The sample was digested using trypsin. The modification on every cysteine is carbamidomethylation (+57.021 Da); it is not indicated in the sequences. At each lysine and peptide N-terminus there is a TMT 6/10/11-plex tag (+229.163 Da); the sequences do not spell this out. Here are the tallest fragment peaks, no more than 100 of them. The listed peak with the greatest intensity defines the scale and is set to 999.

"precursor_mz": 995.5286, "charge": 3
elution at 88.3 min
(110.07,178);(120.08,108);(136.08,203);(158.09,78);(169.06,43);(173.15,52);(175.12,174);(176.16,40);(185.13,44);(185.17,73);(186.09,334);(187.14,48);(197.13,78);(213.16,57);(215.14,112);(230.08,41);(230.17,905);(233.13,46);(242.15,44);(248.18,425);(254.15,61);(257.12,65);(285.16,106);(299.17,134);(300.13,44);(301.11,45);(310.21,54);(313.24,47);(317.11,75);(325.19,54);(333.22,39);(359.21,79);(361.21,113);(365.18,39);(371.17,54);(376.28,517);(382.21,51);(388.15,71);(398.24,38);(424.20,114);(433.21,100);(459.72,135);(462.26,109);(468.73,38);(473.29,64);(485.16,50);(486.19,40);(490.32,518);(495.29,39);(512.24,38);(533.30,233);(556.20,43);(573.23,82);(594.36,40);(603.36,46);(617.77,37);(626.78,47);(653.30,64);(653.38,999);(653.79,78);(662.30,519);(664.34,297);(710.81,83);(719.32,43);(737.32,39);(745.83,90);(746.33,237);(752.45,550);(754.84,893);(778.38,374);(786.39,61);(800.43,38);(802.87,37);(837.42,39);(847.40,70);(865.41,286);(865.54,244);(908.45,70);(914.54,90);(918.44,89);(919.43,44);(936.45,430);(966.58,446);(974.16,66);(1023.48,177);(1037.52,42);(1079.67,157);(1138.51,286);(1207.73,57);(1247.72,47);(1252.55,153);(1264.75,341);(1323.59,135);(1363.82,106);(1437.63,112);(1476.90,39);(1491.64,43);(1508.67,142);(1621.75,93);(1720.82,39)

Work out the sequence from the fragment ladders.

From precursor m/z 995.5286 and charge 3+, the neutral mass comes to 2983.564 Da.

y ions in order from the C-terminus, measured from water plus a proton (19.018):
y1 376.28: +357.26 = K(+229.16)
y2 490.32: +114.04 = N
y3 653.38: +163.06 = Y
y4 752.45: +99.07 = V
y5 865.54: +113.09 = L/I
y6 966.58: +101.04 = T
y7 1079.67: +113.09 = L/I
y8 1207.73: +128.06 = Q
y9 1264.75: +57.02 = G
y10 1363.82: +99.07 = V
y11 1476.90: +113.08 = L/I
MH+ exceeds the last y ion by 1507.67, corresponding to unidentified residues

In the b series, reading runs from the N-terminus and begins at a proton (1.007):
b1 361.21: +360.20 = M with the terminal +229.16
b2 462.26: +101.05 = T
b3 533.30: +71.04 = A
b4 664.34: +131.04 = M
b5 778.38: +114.04 = N
b6 865.41: +87.03 = S
b7 936.45: +71.04 = A
b8 1023.48: +87.03 = S
b9 1138.51: +115.03 = D
b10 1252.55: +114.04 = N
b11 1323.59: +71.04 = A
b12 1437.63: +114.04 = N
b13 1508.67: +71.04 = A
b14 1621.75: +113.08 = L/I
b15 1720.82: +99.07 = V

The peptide MTAMNSASDNANALVGQLTLVYNK is the match, with a theoretical mass of 2983.551 Da. Telling L from I takes more than these masses.

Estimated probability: 99%
Ions assigned: immonium Y 136.08; int. NA-CO 158.09; int. AL 185.13; int. LV-CO 185.17; int. NA 186.09; int. LT-CO 187.14; int. LT-H2O 197.13; int. LV 213.16; int. LT 215.14; int. DN 230.08; whole tag 230.17; int. QL 242.15; int. ANA 257.12; int. VGQ 285.16; int. NAL 299.17; int. NAN 300.13; int. DNA 301.11; int. SDN 317.11; a(1) 333.22; b(1) 361.21; int. NANA 371.17; y(1) 376.28; int. ASDN 388.15; int. NALV 398.24; b(2) 462.26; y(2)-NH3 473.29; y(2) 490.32; b(3) 533.30; y(3) 653.38; b(4) 664.34; y(4) 752.45; b(5) 778.38; a(6) 837.42; b(6)-H2O 847.40; b(6) 865.41; y(5) 865.54; a(7) 908.45; b(7)-H2O 918.44; b(7)-NH3 919.43; b(7) 936.45; y(6) 966.58; b(8) 1023.48; y(7) 1079.67; b(9) 1138.51; y(8) 1207.73; y(9)-NH3 1247.72; b(10) 1252.55; y(9) 1264.75; b(11) 1323.59; y(10) 1363.82; b(12) 1437.63; y(11) 1476.90; b(13)-NH3 1491.64; b(13) 1508.67; b(14) 1621.75; b(15) 1720.82